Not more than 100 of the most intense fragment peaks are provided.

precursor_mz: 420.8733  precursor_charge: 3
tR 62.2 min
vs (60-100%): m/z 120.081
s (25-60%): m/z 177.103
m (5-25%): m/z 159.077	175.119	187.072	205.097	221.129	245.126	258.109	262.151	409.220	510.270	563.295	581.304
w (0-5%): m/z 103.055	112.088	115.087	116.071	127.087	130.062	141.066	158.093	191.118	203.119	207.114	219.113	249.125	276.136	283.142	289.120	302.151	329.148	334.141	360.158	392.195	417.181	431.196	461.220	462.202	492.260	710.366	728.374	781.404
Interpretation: GFADAAFATFSR (prob. 0.99)
Modifications: none
Formula: C58H81N15O17
Theoretical neutral mass: 1259.5935 Da
Mass error: +3.6 ppm
Bonds covered: 9 of 11
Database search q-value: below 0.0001
Protein match: Cytoplasmic filament protein A (cfpA, Q9RR47)
Location: 583-594
Observed mass: 1259.598 Da
Explained peaks: y1 175.119 | y2 262.151 | y3 409.220 | y4 510.270 | y5 581.304 | y6 728.374 | b2 205.097 | b3 276.136 | b5 462.202 | y1-NH3 158.093 | y2-NH3 245.126 | y3-NH3 392.195 | y4-H2O 492.260 | y5-H2O 563.295 | y6-H2O 710.366 | y7-H2O 781.404 | a2 177.103 | int. AD-CO 159.077 | int. AD 187.072 | int. FA-CO 191.118 | int. FA 219.113 | int. TF-CO 221.129 | int. TF 249.125 | int. ADA 258.109 | int. ADAA 329.148 | int. FAD 334.141 | Imm-R-NH3 112.088 | Imm-F 120.081

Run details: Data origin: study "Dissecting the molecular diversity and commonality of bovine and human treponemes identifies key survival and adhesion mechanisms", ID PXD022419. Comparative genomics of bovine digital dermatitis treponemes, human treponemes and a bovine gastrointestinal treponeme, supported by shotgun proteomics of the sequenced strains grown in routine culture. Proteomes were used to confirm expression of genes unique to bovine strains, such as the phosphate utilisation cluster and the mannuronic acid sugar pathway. The digestion used trypsin. Acquisition was done on Q Exactive.